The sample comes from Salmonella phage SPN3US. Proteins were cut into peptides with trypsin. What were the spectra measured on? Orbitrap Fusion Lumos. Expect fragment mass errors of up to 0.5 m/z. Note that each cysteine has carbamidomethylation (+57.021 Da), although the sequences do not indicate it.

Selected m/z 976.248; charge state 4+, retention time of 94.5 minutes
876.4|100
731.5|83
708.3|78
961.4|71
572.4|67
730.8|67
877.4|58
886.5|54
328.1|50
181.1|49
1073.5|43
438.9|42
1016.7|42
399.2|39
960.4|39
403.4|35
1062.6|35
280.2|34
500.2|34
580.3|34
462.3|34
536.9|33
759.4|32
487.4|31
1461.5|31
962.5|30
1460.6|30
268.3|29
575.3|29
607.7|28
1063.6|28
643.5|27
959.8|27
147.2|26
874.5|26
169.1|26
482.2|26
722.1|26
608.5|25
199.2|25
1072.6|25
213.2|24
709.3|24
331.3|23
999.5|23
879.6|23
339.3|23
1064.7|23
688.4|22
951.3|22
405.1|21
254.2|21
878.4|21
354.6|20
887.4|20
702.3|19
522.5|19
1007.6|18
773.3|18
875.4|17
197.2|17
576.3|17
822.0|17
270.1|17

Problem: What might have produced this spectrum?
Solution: RPNPDQPAPVAAATQQEM(ox)ILPTVPDDATSDAIIMAIK
Chance of being right: 99%

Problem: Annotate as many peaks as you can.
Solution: 876.4 is b8, 708.3 is b6, 961.4 is y9, 572.4 is b11²⁺, 730.8 is y14²⁺, 877.4 is b8 iso1, 886.5 is b17²⁺, 1073.5 is b20²⁺, 438.9 is b8²⁺, 1016.7 is b19²⁺, 960.4 is b18²⁺, 403.4 is b7²⁺, 1062.6 is y10, 580.3 is b5, 462.3 is y4, 536.9 is b10²⁺, 759.4 is y7, 487.4 is b9²⁺, 1461.5 is y14 iso1, 962.5 is y9 iso1, 1460.6 is y14, 575.3 is y5, 607.7 is b12²⁺, 1063.6 is y10 iso1, 643.5 is b13²⁺, 147.2 is y1, 874.5 is y8, 1072.6 is b10, 709.3 is b6 iso1, 331.3 is y3, 879.6 is y17²⁺, 688.4 is y6, 254.2 is b2, 354.6 is b6²⁺, 1007.6 is b19-H2O²⁺, 875.4 is y8 iso1, 822.0 is b16²⁺